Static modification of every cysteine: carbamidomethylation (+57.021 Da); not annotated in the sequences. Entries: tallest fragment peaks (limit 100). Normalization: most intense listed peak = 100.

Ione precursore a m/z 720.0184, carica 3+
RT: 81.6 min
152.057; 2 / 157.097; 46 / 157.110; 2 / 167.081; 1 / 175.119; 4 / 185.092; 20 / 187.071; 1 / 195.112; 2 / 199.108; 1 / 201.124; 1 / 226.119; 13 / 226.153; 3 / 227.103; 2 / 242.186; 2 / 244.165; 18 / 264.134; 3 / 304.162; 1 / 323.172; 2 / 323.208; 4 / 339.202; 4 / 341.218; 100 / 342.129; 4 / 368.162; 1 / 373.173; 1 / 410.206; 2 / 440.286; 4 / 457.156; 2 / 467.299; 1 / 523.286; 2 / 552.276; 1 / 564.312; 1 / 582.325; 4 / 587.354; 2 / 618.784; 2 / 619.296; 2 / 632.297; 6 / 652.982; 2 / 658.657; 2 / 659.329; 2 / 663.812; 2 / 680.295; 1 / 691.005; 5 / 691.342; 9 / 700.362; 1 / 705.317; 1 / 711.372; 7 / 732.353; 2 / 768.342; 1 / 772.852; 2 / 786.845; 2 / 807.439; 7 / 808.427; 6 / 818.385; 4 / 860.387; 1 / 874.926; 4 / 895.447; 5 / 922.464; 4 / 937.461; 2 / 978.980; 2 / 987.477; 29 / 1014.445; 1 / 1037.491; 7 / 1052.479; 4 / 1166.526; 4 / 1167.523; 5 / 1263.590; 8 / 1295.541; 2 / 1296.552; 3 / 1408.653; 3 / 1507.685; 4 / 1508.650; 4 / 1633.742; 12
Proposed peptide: SPPQIKDEPEDDGYFVPPK
Est. probability: 99%
Next best: none in contention
Molecular formula: C98H144N22O33
Theoretical neutral mass: 2157.0266 Da
Precursor error: +3.1 ppm
Cleavages seen: 13 of 18
Organism: Homo sapiens
Ions assigned: a2 at 157.097, b2-H2O at 167.081, b2 at 185.092, internal PP at 195.112, internal EP-CO at 199.108, internal PQ at 226.119, y2-H2O at 226.153, internal EP at 227.103, internal IK at 242.186, y2 at 244.165, b3-H2O at 264.134, internal PPQ at 323.172, y3-H2O at 323.208, internal PQI at 339.202, y3 at 341.218, internal DEP at 342.129, internal GYF at 368.162, internal KDE at 373.173, b4 at 410.206, y4 at 440.286, internal PEDD at 457.156, internal PQIK at 467.299, b5 at 523.286, b10-H2O++ at 552.276, internal PQIKD at 582.325, y5 at 587.354, b11++ at 618.784, y11++ at 632.297, y17+++ at 658.657, y18+++ at 691.005, y18+++ M+1 at 691.342, y7 at 807.439, y14++ at 818.385, y15++ at 874.926, b8 at 895.447, y8 at 922.464, y17++ at 987.477, y9 at 1037.491, y10 at 1166.526, y10 M+1 at 1167.523, y11 at 1263.590

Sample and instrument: Species of origin: Homo sapiens. Sample conditions: material: peripheral blood mononuclear cell nuclear extract; treatment: none (nuclear proteome); extract: nuclear extract, FASP digest; method: label-free, SAX fractionation; fraction: SAX pH 3. Fragmentation method: HCD.